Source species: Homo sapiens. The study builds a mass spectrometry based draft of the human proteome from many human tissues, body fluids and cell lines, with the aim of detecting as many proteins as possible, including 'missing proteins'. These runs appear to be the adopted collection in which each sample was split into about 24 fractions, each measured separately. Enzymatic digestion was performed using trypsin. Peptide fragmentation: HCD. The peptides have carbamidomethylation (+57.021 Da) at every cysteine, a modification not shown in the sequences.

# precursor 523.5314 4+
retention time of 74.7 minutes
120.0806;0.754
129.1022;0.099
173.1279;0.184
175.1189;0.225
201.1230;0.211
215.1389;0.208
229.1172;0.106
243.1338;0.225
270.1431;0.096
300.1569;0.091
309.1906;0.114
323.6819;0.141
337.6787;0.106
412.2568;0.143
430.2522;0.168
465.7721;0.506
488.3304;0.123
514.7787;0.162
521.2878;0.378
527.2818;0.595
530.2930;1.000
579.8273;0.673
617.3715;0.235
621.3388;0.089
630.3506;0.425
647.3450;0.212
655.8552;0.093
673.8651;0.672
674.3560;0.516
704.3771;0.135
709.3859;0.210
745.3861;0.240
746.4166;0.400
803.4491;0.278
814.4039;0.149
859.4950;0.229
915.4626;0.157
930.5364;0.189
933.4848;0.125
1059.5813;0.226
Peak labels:
  175.1189 y1 +R
  488.3304 y4 +GKK
  617.3715 y5 +E
  309.1906 y5^2
  746.4166 y6 +E
  859.4950 y7 +L
  430.2522 y7^2
  930.5364 y8 +A
  465.7721 y8^2
  1059.5813 y9 +E
  530.2930 y9^2
  579.8273 y10^2 +V
  630.3506 y11^2 +T
  673.8651 y12^2 +S
  709.3859 y13^2 +A
  412.2568 b3 +(ac)-KLQ
  527.2818 b4 +D
  674.3560 b5 +F
  337.6787 b5^2
  745.3861 b6 +A
  521.2878 y9-18^2
  621.3388 y11-18^2
  814.4039 b7-18
  915.4626 b8-18
  173.1279 internal TV-28
  201.1230 internal TV
  215.1389 internal LE-28
  229.1172 internal VE
  243.1338 internal LE
  300.1569 internal VEA
  120.0806 imm(F)
Proposed sequence: (ac)-KLQDFASTVEALEEGKKR
Assignment confidence: near certain
Chemical formula: C91H151N25O31
Calculated monoisotopic mass: 2090.1008 Da
Precursor error: -2.0 ppm
Matched intensity: 88%
Backbone bonds with an ion: 13 of 17
Species: Homo sapiens
Observed mass: 2090.096 Da
Order not fixed by the main ion series: K1-Q3, G15-K17